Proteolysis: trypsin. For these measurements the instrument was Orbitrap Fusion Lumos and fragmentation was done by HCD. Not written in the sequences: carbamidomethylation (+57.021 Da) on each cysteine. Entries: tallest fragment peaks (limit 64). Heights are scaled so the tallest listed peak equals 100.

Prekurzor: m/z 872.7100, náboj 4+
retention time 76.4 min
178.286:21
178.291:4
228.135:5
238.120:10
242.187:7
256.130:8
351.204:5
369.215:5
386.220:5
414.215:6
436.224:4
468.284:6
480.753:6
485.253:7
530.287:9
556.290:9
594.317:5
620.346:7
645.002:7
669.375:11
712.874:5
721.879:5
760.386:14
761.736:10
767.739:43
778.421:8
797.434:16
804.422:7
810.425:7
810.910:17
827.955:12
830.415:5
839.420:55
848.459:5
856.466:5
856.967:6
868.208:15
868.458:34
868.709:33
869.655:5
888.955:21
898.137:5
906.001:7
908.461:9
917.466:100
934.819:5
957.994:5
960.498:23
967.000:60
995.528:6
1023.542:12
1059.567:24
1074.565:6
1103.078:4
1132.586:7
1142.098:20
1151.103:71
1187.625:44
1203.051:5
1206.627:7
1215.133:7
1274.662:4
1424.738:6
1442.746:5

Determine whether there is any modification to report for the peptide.
No, none.

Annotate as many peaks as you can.
436.22: y4 | 620.35: y6 | 848.46: y8 | 995.53: y9 | 1132.59: y10 | 1274.66: y12 | 760.39: y15^2+ | 810.91: y16^2+ | 839.42: y17^2+ | 888.96: y18^2+ | 917.47: y19^2+ | 967.00: y20^2+ | 645.00: y20^3+ | 1023.54: y21^2+ | 1151.10: y24^2+ | 767.74: y24^3+ | 1215.13: y25^2+ | 810.43: y25^3+ | 228.14: b3 | 414.22: b4 | 485.25: b5 | 556.29: b6 | 669.38: b7 | 797.43: b8 | 960.50: b9 | 1059.57: b10 | 1187.63: b11 | 1442.75: b14 | 830.42: y17-18^2+ | 908.46: y19-18^2+ | 957.99: y20-18^2+ | 1142.10: y24-18^2+ | 1206.63: y25-17^2+ | 1424.74: b14-18 | 386.22: a4 | 868.21: prec-18^4+ | 868.46: prec-17^4+ | 238.12: internal-PGT-18 | 256.13: internal-PGT | 369.22: internal-PGTI | 468.28: internal-PGTIV | 868.71: prec-17^4+ M+1

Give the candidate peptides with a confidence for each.
AVGWAALQYVQPGTIVGVGTGSTAAHFIDALGTMK
Assignment confidence: 99%

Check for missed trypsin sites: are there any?
No missed sites.

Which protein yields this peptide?
Ribose-5-phosphate isomerase A (rpiA, P0A7Z2), residues 9 to 43.

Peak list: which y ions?
y4, y6, y8, y9, y10, y12, y15, y16, y17, y18, y19, y20, y21, y24 and y25.

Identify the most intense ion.
mz=917.466; ion=y19^2+; description=the last 19 residues (GVGTGSTAAHFIDALGTMK), charge 2+